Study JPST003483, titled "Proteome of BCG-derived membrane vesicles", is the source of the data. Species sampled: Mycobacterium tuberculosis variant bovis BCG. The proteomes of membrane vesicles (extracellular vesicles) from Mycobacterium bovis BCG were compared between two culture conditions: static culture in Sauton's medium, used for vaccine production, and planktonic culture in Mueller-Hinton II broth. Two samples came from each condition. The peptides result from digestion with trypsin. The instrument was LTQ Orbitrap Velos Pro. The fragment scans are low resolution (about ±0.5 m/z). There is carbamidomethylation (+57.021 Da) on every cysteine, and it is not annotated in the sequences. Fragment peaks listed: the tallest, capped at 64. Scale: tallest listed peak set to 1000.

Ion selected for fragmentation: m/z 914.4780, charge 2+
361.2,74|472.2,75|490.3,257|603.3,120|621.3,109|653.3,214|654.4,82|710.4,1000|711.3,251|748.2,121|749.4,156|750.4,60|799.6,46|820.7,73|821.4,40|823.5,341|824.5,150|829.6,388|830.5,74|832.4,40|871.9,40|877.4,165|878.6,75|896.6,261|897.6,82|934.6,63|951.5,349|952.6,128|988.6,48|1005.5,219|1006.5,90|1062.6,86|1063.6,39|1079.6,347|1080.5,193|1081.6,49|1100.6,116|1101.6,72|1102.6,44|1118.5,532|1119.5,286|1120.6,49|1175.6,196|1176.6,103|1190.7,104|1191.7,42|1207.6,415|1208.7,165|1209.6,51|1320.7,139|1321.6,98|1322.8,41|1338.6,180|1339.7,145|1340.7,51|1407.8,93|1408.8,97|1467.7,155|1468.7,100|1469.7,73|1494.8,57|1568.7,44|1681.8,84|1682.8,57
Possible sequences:
1) AVYSSLQQQIGYETIK (high, 99%)
Molecular formula: C82H130N20O27
Theoretical neutral mass: 1826.9414 Da
Precursor error: +0.0 ppm
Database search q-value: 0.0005
Organism: Mycobacterium tuberculosis
Precursor neutral mass: 1826.941 Da
Peak annotations:
361.2,74 y3|472.2,75 y4-H2O|490.3,257 y4 or b5-H2O|603.3,120 b6-H2O|621.3,109 b6|653.3,214 y5|654.4,82 y5 isotope|710.4,1000 y6|711.3,251 y6 isotope|748.2,121 y13^2+|749.4,156 b7|750.4,60 b7 isotope|799.6,46 n/a|820.7,73 n/a|821.4,40 n/a|823.5,341 y7|824.5,150 y7 isotope|829.6,388 y14^2+|830.5,74 n/a|832.4,40 n/a|871.9,40 n/a|877.4,165 b8|878.6,75 b8 isotope|896.6,261 n/a|897.6,82 n/a|934.6,63 y8-NH3|951.5,349 y8|952.6,128 y8 isotope|988.6,48 n/a|1005.5,219 b9|1006.5,90 b9 isotope|1062.6,86 y9-NH3|1063.6,39 y9-NH3 isotope|1079.6,347 y9|1080.5,193 y9 isotope|1081.6,49 n/a|1100.6,116 b10-H2O|1101.6,72 n/a|1102.6,44 n/a|1118.5,532 b10|1119.5,286 b10 isotope|1120.6,49 n/a|1175.6,196 b11|1176.6,103 b11 isotope|1190.7,104 y10-NH3|1191.7,42 y10-NH3 isotope|1207.6,415 y10|1208.7,165 y10 isotope|1209.6,51 n/a|1320.7,139 y11|1321.6,98 y11 isotope|1322.8,41 n/a|1338.6,180 b12|1339.7,145 b12 isotope|1340.7,51 n/a|1407.8,93 y12|1408.8,97 y12 isotope|1467.7,155 b13|1468.7,100 b13 isotope|1469.7,73 n/a|1494.8,57 y13|1568.7,44 b14|1681.8,84 b15|1682.8,57 b15 isotope